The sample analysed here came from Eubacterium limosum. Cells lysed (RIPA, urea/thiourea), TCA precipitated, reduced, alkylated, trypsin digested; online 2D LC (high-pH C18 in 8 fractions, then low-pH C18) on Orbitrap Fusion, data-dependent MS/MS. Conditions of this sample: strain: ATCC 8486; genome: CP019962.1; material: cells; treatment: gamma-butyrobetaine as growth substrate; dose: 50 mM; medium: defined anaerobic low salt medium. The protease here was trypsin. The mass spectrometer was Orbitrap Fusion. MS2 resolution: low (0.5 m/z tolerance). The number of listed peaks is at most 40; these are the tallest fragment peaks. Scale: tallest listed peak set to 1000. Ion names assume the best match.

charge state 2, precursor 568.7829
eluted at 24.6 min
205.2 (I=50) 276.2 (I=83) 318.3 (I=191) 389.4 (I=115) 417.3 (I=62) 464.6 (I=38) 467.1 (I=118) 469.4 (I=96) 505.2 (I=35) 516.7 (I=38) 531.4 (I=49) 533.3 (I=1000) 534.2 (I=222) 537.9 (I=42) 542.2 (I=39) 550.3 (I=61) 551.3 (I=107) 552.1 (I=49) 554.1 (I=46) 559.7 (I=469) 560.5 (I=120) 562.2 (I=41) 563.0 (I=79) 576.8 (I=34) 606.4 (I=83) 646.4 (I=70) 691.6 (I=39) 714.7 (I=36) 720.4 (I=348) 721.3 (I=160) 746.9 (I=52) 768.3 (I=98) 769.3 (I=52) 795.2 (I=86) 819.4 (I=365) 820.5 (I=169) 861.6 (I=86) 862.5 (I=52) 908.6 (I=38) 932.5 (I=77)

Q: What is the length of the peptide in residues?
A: Number of residues: 10.

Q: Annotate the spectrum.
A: 276.2 y2, 505.2 y4, 606.4 y5, 720.4 y6, 819.4 y7, 932.5 y8, 467.1 y8++, 205.2 b2, 318.3 b3, 417.3 b4, 531.4 b5, 861.6 b8, 389.4 a4, 559.7 prec-H2O++, 721.3 y6 13C, 820.5 y7 13C, 862.5 b8 13C

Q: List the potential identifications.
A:
1. FGIVNTNDEK (very high, 99%)

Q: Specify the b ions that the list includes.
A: b2, b3, b4, b5 and b8.

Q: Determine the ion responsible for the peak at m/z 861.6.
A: Ion: b8. m/z: 861.6. Corresponds to the first 8 residues (FGIVNTND), charge 1+.